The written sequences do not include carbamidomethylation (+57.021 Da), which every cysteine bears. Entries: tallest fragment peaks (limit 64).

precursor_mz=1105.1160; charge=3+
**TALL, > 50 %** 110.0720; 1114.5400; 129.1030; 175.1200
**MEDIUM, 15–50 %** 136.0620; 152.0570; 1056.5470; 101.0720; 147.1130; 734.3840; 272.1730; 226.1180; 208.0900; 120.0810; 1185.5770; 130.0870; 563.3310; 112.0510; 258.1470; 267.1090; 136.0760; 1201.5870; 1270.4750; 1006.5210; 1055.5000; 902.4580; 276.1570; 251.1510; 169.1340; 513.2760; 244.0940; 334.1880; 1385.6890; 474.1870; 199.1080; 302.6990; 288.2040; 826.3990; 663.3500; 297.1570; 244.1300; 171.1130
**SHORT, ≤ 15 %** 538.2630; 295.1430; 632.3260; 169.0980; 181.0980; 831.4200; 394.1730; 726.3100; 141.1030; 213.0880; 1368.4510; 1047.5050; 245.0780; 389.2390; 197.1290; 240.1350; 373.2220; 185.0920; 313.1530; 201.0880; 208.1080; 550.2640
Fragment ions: 147.1130: y1, 276.1570: y2, 389.2390: y3, 632.3260: y5, 831.4200: y7, 902.4580: y8, 1114.5400: y10, 1185.5770: y11, 1385.6890: y13, 826.3990: y15^2, 244.1300: b2, 474.1870: b4, 129.1030: y1-H2O, 130.0870: y1-NH3, 258.1470: y2-H2O, 226.1180: b2-H2O, 1368.4510: b12-H3PO4, 334.1880: internal PVH, 550.2640: internal PVHES, 663.3500: internal PVHESL, 101.0720: imm. Q, 110.0720: imm. H
Proposed sequence: KDDDDS(+79.97)ES(+79.97)ADEVPVHESLAPDAAQNEIEK, 90%
Modified residues: phosphorylation on S6 and phosphorylation on S8
Elemental formula: C129H203N35O63P2
Calculated monoisotopic mass: 3312.3232 Da
Mass error: +0.9 ppm
Share of listed intensity explained: 42%
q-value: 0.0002
Organism: Neurospora crassa
Observed mass: 3312.326 Da
Order taken from the database: K1-D2, D5-V14, H15-E16, S17-L18, P20-D21, A23-Q24, N25-E26

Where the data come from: The sample under study is from Neurospora crassa. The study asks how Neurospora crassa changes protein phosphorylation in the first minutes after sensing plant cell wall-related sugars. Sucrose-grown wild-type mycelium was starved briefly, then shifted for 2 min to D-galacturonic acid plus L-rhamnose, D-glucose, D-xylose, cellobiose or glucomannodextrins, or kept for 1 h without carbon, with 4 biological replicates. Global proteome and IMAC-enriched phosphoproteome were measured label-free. Experimental condition: strain: FGSC 2489; genotype: wild type; medium: Vogel's salts, pre-grown on 2% sucrose; treatment: D-xylose; dose: 2 mM; time: 2 minute; extract: IMAC phosphopeptide enrichment. Protease: trypsin. Measured on Q Exactive.